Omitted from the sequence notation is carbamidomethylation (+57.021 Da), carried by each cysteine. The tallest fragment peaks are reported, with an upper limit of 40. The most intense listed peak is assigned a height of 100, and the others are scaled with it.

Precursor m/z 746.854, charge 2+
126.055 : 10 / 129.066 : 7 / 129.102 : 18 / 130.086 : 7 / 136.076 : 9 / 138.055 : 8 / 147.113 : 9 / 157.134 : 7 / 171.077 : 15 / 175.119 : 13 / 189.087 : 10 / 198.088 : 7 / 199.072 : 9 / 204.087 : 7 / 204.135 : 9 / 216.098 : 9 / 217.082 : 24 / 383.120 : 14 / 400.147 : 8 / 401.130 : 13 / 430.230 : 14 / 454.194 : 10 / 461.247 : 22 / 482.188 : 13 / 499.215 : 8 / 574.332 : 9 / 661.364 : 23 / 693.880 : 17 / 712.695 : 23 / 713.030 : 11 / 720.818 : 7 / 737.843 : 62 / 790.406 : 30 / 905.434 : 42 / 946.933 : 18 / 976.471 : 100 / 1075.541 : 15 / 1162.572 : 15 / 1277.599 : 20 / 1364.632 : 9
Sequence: QSDSVADESIGQTR
Confidence in the match: firm, 99%
Chemical formula: C58H97N19O27; Calculated monoisotopic mass: 1491.6801 Da; Explained intensity: 66%; Precursor neutral mass: 1491.693 Da; Residues whose order the peaks leave open: G11-T13
Interpreted peaks: y1 at 175.119, internal ES-CO at 189.087, b2-H2O at 198.088, b2-NH3 at 199.072, b2 at 216.098, internal ES at 217.082, b4-H2O at 400.147, b4-NH3 at 401.130, y4 at 461.247, b5-H2O at 499.215, y5 at 574.332, y6 at 661.364, prec-H2O^2 at 737.843, y7 at 790.406, y8 at 905.434, y9 at 976.471, y10 at 1075.541, y11 at 1162.572, y12 at 1277.599, y13 at 1364.632

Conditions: This sample is of Bombyx mori origin. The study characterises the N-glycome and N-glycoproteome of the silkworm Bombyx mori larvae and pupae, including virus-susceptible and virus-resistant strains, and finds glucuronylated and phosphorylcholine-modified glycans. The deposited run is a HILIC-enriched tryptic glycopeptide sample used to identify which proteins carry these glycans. Sample conditions: extract: HILIC glycopeptide enrichment, trypsin in-solution digest. The digest was prepared with trypsin. Tandem mass spectra were obtained on Q Exactive HF by means of HCD fragmentation.